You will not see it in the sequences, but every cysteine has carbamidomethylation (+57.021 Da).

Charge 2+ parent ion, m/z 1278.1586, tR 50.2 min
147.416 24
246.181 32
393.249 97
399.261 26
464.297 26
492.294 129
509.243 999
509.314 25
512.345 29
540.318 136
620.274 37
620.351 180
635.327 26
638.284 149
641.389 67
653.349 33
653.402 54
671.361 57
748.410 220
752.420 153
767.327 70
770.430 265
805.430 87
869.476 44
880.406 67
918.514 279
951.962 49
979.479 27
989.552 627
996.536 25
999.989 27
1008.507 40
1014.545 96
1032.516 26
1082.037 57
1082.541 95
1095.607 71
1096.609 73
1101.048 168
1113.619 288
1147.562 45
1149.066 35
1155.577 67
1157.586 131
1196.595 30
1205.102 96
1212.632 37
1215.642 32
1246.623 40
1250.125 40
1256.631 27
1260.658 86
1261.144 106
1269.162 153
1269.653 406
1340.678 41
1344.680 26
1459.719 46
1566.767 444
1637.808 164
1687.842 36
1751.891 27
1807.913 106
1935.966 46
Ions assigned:
- 246.181: y_2 +VK
- 393.249: y_3 +F
- 540.318: y_4 +F
- 653.402: y_5 +I
- 869.476: y_7 +SE
- 1096.609: y_9 +NL
- 1340.678: y_11 +ED
- 1566.767: y_13 +PE
- 1637.808: y_14 +A
- 1807.913: y_16 +GL
- 1935.966: y_17 +Q
- 1032.516: y_18++ +Q
- 1101.048: y_19++ +H
- 1157.586: y_20++ +L
- 492.294: b_4
- 620.351: b_5 +Q
- 748.410: b_6 +Q
- 805.430: b_7 +G
- 918.514: b_8 +L
- 989.552: b_9 +A
- 1215.642: b_11 +PE
- 1344.680: b_12 +E
- 1459.719: b_13 +D
- 951.962: b_17++
- 1008.507: b_18++ +I
- 1082.037: b_19++ +F
- 1155.577: b_20++ +F
- 1205.102: b_21++ +V
- 1149.066: y_20-NH3++
- 999.989: b_18-NH3++
- 1196.595: b_21-NH3++
- 464.297: a_4
- 1269.162: prec-H2O++
- 1269.653: prec-NH3++
- 1082.541: b_19++ M+1
What it could be:
  LQLHQQGLAPEEDNLSEIFFVK: 99%
Chemical formula: C116H179N29O36
Theoretical neutral mass: 2554.3068 Da
Matched intensity: 59%
Cleavages seen: 17 of 21
Observed mass: 2554.303 Da
Order not shown by the fragments: L1-Q2, P10-E11, N14-L15, S16-E17

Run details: Sample conditions: run type: standard. Fragmentation used: HCD. The peptides are synthetic standards.